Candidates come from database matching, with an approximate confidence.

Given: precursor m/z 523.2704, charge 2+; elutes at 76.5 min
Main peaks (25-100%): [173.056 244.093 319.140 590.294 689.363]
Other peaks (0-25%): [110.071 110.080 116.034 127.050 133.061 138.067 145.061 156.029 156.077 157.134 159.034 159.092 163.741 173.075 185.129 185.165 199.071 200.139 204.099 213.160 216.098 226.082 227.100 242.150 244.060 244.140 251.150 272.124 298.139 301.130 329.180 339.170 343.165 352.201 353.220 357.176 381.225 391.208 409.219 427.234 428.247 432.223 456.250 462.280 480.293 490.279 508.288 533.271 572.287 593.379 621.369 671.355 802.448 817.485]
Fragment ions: y2 +HY = 319.140 | y3 +I = 432.223 | y4 +T = 533.271 | y5 +G = 590.294 | y6 +V = 689.363 | y7 +L = 802.448 | b2 +DG = 173.056 | b3 +A = 244.093 | b4 +L = 357.176 | b5 +V = 456.250 | y2-H2O = 301.130 | y5-H2O = 572.287 | y6-H2O = 671.355 | b3-H2O = 226.082 | b4-H2O = 339.170 | a2 = 145.061 | a3 = 216.098 | a4 = 329.180 | a5 = 428.247 | internal AL-CO = 157.134 | internal AL = 185.129 | internal LV-CO = 185.165 | internal LV = 213.160 | internal GAL = 242.150 | internal IH = 251.150 | internal TIH = 352.201 | internal GTIH = 409.219 | immonium H = 110.071
Peptide: DGALVGTIHY
Match confidence: secure
Modifications: none; Error: +2.1 ppm; Species: Ramazzottius varieornatus; Precursor neutral mass: 1044.526 Da; Order not fixed by the main ion series: D1-G2, H9-Y10

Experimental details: The study covers Ramazzottius varieornatus and Hypsibius exemplaris. Sample conditions: material: storage cells; treatment: starved 48 h. The protein sample was treated with trypsin for digestion. Peptides were fragmented with HCD and the spectra were recorded on Orbitrap Exploris 480.